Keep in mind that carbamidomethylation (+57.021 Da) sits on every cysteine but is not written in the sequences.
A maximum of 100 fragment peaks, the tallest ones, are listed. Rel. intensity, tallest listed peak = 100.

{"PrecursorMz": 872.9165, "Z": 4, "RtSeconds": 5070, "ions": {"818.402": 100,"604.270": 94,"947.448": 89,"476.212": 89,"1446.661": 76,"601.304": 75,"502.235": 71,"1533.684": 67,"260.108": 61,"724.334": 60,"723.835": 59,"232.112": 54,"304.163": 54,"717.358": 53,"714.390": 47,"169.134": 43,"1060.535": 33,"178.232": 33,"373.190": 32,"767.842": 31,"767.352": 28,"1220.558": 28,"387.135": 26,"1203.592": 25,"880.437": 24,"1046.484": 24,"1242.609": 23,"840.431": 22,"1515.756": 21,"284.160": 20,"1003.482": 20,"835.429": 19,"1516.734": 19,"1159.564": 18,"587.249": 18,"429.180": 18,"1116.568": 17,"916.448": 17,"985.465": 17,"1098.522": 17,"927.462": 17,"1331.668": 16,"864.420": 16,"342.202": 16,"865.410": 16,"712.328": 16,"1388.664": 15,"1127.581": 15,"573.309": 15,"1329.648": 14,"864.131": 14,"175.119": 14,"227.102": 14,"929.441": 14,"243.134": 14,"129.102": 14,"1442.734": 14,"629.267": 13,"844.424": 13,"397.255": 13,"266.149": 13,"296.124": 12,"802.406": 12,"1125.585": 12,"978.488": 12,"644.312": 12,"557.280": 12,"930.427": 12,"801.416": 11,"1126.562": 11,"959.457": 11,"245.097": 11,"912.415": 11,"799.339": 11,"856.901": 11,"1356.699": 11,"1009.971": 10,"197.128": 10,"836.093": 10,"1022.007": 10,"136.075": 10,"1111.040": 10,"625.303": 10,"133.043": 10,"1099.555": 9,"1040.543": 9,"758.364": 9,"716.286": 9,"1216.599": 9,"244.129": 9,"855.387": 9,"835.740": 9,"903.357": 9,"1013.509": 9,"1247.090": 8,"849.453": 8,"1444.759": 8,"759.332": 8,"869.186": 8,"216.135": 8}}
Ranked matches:
* CVLEVISDSLSKPSPM[Oxidation]PVSPECLETLQGDER 90%
Formula: C146H242N38O54S3; Calculated mass: 3487.6521 Da; Precursor mass error: -4.3 ppm; Cleavages seen: 23 of 30; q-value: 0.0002; From protein: Chromogranin-A (Chga, P26339); Residues: 35-65; Measured neutral mass: 3487.637 Da; Order taken from the database: C1-V2, K12-S14, P15-M16, P17-V18, P20-E21, G28-D29
Peak labels:
133.043 → a1
169.134 → int(PV-28)
175.119 → y1
197.128 → int(PV)
216.135 → int(SK)
227.102 → int(PE)
232.112 → a2
243.134 → int(LE)
245.097 → int(PM[Oxidation])
260.108 → b2
266.149 → int(PVS-18)
284.160 → int(PVS)
304.163 → y2
342.202 → int(VLE)
373.190 → b3
387.135 → int(PEC)
429.180 → int(PSPM[Oxidation])
476.212 → y4
502.235 → b4
573.309 → a5
587.249 → y5-17
601.304 → b5
604.270 → y5
625.303 → int(PSPM[Oxidation]PV)
629.267 → int(PECLE)
714.390 → b6
717.358 → y6
723.835 → y12^2
724.334 → y12^2 isotope
767.352 → y13^2
801.416 → b7
818.402 → y7
856.901 → y15-17^2
865.410 → y15^2
880.437 → b16^2
916.448 → b8
929.441 → y8-18
930.427 → y8-17
947.448 → y8
978.488 → b18^2
985.465 → b9-18
1003.482 → b9
1013.509 → b19-17^2
1022.007 → b19^2
1060.535 → y9
1116.568 → b10
1126.562 → b21-17^2
1203.592 → b11
1220.558 → y10
1446.661 → y12
1515.756 → b14
1533.684 → y13

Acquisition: The origin of the sample is Mus musculus. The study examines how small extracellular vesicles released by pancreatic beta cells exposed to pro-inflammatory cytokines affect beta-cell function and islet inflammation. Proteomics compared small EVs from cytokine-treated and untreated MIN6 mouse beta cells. Recorded for this sample: strain: MIN6; material: small extracellular vesicles from beta cells. The enzyme used for digestion was trypsin. Instrument = Orbitrap Fusion Lumos; fragmentation = HCD.